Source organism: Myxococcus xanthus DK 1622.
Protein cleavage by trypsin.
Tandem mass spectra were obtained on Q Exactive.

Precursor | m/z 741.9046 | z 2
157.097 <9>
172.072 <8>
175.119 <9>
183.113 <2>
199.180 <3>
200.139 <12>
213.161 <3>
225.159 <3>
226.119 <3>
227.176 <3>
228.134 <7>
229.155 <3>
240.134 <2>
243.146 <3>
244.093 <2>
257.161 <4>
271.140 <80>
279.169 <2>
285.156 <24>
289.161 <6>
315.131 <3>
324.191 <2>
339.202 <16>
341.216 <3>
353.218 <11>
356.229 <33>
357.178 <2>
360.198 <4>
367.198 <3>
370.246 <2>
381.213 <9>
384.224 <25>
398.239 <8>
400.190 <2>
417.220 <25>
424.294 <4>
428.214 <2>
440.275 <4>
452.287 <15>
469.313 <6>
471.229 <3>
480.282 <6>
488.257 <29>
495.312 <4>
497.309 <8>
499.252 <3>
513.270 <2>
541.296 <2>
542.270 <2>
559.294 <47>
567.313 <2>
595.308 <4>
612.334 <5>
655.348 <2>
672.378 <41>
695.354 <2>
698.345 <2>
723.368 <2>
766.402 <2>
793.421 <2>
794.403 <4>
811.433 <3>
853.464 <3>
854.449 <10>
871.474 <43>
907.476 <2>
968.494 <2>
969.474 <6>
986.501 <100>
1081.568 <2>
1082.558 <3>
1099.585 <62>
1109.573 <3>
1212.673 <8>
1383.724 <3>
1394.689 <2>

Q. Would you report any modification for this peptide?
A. None.

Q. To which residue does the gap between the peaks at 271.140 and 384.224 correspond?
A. The step is 113.084; leucine or isoleucine (L/I) has residue mass 113.084 and matches it.

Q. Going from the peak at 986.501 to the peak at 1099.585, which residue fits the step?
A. A difference of 113.084 is observed; it matches leucine or isoleucine (L/I), residue mass 113.084.

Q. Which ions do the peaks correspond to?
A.
b(2)	157.097
int(GN)	172.072
y(1)	175.119
int(LL-CO)	199.180
int(NL-CO)	200.139
int(LL)	227.176
int(NL)	228.134
a(3)	243.146
int(DQ)	244.093
b(3)	271.140
int(GNL)	285.156
y(2)	289.161
int(DQA)	315.131
int(NLL)	341.216
a(4)	356.229
int(LDQ)	357.178
y(3)	360.198
b(4)-NH3	367.198
b(4)	384.224
int(GNLL)	398.239
y(4)-NH3	400.190
y(4)	417.220
int(LDQA)	428.214
a(5)	469.313
y(5)-NH3	471.229
b(5)-NH3	480.282
y(5)	488.257
b(5)	497.309
y(11)-H2O²⁺	541.296
y(6)-NH3	542.270
y(6)	559.294
b(6)-NH3	595.308
b(6)	612.334
y(7)-NH3	655.348
y(7)	672.378
b(7)-NH3	723.368
b(8)-H2O	793.421
b(8)-NH3	794.403
b(8)	811.433
y(9)-NH3	854.449
y(9)	871.474
y(10)-H2O	968.494
y(10)-NH3	969.474
y(10)	986.501
y(11)-H2O	1081.568
y(11)-NH3	1082.558
y(11)	1099.585
y(12)	1212.673
y(14)	1383.724

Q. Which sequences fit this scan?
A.
  VGNLLDQALAAGANR (confident, 99%)

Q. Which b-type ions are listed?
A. b2, b3, b4, b5, b6 and b8.

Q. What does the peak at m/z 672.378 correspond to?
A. The signal at m/z 672.378 corresponds to y(7), namely the last 7 residues (LAAGANR), charge 1+.

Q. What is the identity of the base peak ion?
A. The ion observed at m/z 986.501 is y(10). It represents the last 10 residues (DQALAAGANR), charge 1+.

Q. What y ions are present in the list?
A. y1, y2, y3, y4, y5, y6, y7, y9, y10, y11, y12 and y14.